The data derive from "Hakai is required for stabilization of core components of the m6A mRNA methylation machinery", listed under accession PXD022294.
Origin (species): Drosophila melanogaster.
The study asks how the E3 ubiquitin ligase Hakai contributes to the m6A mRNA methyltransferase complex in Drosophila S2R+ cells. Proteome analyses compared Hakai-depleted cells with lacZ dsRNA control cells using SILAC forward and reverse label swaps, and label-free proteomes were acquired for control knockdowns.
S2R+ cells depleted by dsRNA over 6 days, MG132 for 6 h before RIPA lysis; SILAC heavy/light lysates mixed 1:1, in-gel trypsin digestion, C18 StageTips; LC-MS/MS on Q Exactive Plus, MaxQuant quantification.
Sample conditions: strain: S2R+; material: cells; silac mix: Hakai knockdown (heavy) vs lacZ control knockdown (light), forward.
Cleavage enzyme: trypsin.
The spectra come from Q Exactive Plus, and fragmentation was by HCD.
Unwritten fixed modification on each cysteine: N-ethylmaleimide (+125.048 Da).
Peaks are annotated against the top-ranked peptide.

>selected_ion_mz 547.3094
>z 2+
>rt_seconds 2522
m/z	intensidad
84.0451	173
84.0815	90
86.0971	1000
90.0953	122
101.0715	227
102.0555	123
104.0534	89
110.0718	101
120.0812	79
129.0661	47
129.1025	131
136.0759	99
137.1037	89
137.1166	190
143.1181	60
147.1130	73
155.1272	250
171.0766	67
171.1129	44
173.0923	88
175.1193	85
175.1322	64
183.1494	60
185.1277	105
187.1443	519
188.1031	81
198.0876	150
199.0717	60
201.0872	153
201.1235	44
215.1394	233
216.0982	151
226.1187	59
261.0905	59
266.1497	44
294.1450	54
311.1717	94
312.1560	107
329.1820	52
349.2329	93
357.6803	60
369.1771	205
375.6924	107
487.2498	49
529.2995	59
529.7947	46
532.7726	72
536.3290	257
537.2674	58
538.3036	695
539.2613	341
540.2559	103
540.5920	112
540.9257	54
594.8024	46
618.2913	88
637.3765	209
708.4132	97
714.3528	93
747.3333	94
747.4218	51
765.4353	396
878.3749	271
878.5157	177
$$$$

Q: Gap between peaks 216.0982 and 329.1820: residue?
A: A gap of 113.0838 fits leucine or isoleucine (L/I), residue mass 113.0841.

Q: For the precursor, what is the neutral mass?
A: (m/z − 1.00728) × 2 = 1092.604 Da.

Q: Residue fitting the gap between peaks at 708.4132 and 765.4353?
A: Delta = 57.0221; match: glycine (G) (residue mass 57.0215).

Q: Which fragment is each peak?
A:
84.0451,imm Q-NH3
86.0971,imm L/I
101.0715,a1+
129.0661,GA internal
137.1166,y1-H2O+
143.1181,LG-CO internal
155.1272,y1+
171.1129,LG internal
173.0923,AT internal
188.1031,a2+
198.0876,b2-H2O+
199.0717,b2-NH3+
201.1235,SL internal
216.0982,b2+
311.1717,b3-H2O+
312.1560,b3-NH3+
329.1820,b3+
369.1771,b4-NH3+
536.3290,y5+
538.3036,precursor-H2O++
637.3765,y6+
708.4132,y7+
747.4218,y8-H2O+
765.4353,y8+
878.5157,y9+

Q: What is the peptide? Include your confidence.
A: QSLGATPNGLK[+8.0142]
Chance of being right: 0.99

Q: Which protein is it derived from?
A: Maternal protein exuperantia (exu, P28750), residues 481 to 491.

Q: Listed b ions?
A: b2 and b3.

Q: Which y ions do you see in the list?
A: y1, y5, y6, y7, y8 and y9.